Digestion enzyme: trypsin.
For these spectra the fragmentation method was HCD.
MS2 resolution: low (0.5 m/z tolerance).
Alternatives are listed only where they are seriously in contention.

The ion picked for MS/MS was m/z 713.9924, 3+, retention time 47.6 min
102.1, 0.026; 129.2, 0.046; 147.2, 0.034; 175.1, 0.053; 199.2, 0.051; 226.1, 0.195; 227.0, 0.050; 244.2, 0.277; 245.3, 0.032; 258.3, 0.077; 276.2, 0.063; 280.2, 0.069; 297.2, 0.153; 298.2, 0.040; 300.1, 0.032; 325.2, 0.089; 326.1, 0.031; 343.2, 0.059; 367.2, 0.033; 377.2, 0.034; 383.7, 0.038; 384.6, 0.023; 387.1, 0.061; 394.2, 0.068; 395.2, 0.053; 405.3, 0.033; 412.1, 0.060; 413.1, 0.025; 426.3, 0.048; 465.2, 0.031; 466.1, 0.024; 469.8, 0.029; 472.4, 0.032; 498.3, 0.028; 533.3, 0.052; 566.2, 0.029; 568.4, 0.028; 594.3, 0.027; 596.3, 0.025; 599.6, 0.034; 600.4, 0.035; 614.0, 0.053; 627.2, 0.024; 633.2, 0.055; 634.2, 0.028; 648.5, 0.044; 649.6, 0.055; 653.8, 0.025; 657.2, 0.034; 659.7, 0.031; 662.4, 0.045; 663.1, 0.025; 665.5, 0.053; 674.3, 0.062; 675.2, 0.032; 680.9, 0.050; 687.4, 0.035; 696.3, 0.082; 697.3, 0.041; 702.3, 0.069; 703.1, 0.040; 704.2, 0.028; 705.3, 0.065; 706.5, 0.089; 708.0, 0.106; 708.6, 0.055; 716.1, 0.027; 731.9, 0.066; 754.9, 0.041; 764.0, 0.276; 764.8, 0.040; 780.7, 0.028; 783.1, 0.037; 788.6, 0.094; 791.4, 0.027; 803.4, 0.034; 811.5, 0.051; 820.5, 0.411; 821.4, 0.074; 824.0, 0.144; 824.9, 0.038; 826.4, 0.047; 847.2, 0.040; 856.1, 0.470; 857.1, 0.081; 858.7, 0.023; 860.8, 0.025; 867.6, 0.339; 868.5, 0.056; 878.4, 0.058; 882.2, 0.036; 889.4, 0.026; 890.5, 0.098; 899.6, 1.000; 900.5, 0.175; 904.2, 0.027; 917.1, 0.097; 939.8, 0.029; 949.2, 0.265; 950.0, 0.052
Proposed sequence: ENVSALDM(ox)EKESEEKEEK (confidence 99%)
Elemental formula: C86H142N22O39S
Monoisotopic mass: 2138.9525 Da
Bonds covered: 13 of 17
Labelled peaks: y1 at 147.2 | b2-H2O at 226.1 | b2 at 244.2 | y2 at 276.2 | b3-H2O at 325.2 | b3 at 343.2 | y3 at 405.3 | y4 at 533.3 | y5 at 662.4 | y11++ at 706.5 | precursor-H2O+++ at 708.0 | y12++ at 764.0 | y6 at 791.4 | y13++ at 820.5 | y14++ at 856.1 | y7 at 878.4 | y15-H2O++ at 890.5 | y15++ at 899.6 | y16++ at 949.2